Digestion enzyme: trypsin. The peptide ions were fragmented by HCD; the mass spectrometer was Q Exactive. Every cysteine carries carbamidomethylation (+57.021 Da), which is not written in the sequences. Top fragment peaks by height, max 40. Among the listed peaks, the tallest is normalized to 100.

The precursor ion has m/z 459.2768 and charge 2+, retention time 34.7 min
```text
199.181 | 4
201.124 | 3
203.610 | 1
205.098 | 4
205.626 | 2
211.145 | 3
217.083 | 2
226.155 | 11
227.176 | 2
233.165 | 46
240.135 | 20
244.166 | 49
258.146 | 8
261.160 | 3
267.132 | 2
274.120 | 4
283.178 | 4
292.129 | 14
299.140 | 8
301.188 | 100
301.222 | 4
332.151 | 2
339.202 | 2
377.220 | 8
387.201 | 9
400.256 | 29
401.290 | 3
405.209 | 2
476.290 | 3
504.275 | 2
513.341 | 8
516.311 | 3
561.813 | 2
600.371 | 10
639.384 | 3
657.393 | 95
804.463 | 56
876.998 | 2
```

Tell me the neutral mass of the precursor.
Applying (m/z − 1.00728) × 2 yields 916.539 Da.

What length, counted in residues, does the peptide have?
Peptide length = 9 residues.

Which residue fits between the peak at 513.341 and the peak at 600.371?
Measured gap 87.030 versus residue mass 87.032: a match to serine (S).

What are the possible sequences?
* IFGSLVGPK (high)

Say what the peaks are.
201.124 [int SL], 205.098 [int FG], 226.155 [y2-H2O], 233.165 [a2], 240.135 [int GSL-H2O], 244.166 [y2], 258.146 [int GSL], 261.160 [b2], 274.120 [int FGS-H2O], 283.178 [y3-H2O], 292.129 [int FGS], 301.188 [y3], 387.201 [b4-H2O], 400.256 [y4], 513.341 [y5], 600.371 [y6], 639.384 [y7-H2O], 657.393 [y7], 804.463 [y8]

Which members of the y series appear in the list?
y2, y3, y4, y5, y6, y7 and y8.

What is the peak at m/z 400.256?
Identity of m/z 400.256: y4 - the last 4 residues (VGPK), charge 1+.